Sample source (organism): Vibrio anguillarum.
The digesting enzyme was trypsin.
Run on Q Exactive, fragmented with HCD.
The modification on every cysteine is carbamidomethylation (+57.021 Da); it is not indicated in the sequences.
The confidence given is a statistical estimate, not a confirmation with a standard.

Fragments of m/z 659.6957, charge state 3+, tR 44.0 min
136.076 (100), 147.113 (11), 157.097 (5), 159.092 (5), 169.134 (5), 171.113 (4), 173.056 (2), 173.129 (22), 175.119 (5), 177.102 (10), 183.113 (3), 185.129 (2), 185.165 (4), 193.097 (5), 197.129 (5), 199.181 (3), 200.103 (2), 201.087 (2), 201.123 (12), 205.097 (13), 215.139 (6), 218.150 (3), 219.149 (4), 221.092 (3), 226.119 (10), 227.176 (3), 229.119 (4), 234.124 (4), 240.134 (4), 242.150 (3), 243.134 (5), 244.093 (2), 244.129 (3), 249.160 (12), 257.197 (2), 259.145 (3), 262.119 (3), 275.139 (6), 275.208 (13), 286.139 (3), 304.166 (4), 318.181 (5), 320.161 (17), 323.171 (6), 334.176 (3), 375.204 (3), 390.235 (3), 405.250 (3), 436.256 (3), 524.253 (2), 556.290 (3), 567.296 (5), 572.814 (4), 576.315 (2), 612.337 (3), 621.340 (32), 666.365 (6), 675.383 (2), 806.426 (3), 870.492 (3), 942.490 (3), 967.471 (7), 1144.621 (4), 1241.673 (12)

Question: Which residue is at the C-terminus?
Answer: That is lysine (K).

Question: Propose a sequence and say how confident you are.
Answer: VGYIGFVPPQIMVWDKK (0.99)

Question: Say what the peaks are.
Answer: {"136.076": "imm. Y", "147.113": "y1", "157.097": "b2", "159.092": "imm. W", "169.134": "VP-28 internal", "171.113": "IG internal", "177.102": "GF-28 internal", "193.097": "GY-28 internal", "197.129": "VP internal", "205.097": "GF internal", "221.092": "GY internal", "226.119": "PQ internal", "242.150": "QI internal", "244.129": "DK internal", "257.197": "y2-18", "275.208": "y2", "304.166": "GFV internal", "318.181": "IGF internal", "320.161": "b3", "323.171": "PPQ internal", "334.176": "GYI internal", "390.235": "y3", "436.256": "PPQI internal", "567.296": "PPQIM internal", "572.814": "y9^2", "576.315": "y4", "612.337": "y10-18^2", "621.340": "y10^2", "666.365": "PPQIMV internal", "675.383": "y5", "806.426": "y6", "1144.621": "y9", "1241.673": "y10"}

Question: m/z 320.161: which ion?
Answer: The ion observed at m/z 320.161 is b3. It represents the first 3 residues (VGY), charge 1+.

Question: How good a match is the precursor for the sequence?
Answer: Since the calculated m/z is 659.6937, the error works out to +3.0 ppm.

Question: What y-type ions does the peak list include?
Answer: y1, y2, y3, y4, y5, y6, y9 and y10.

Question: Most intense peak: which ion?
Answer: The signal at m/z 136.076 is annotated imm. Y: the immonium ion of tyrosine.